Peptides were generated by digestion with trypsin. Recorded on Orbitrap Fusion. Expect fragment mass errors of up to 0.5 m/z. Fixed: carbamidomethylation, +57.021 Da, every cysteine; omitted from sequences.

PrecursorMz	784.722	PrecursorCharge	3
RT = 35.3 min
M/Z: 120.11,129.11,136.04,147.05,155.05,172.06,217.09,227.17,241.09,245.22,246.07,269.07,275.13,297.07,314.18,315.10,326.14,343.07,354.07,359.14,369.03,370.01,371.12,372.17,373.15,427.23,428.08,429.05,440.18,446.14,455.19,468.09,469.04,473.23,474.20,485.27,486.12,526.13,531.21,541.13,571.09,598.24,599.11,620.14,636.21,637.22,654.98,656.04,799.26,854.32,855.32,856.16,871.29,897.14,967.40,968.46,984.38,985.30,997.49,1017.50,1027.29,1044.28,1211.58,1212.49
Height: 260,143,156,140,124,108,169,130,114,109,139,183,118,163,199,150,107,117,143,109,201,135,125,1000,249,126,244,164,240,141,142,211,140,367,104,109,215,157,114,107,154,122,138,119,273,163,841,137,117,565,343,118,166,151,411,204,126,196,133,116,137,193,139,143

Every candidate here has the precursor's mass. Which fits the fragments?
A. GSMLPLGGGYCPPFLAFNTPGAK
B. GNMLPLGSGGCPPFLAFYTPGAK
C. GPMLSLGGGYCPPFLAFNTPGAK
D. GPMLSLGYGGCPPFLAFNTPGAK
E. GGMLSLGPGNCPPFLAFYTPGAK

Answer E: GGMLSLGPGNCPPFLAFYTPGAK. Matching b and y ions: 7 for A, 12 for B, 8 for C, 8 for D and 16 for E.

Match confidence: firm, 99%
Assigned peaks:
- imm(F), 120.11
- imm(Y), 136.04
- y1, 147.05
- b3, 246.07
- y3, 275.13
- y4-H2O, 354.07
- b4, 359.14
- y4, 372.17
- y4+i, 373.15
- b5, 446.14
- y5-H2O, 455.19
- y5, 473.23
- y5+i, 474.20
- a6, 531.21
- b6-H2O, 541.13
- b12^2, 571.09
- b7-H2O, 598.24
- b13^2, 620.14
- y6, 636.21
- y12^2, 654.98
- y8, 854.32
- y8+i, 855.32
- y9, 967.40
- y9+i, 968.46
- y19^2, 997.49
- b11, 1044.28
- y11, 1211.58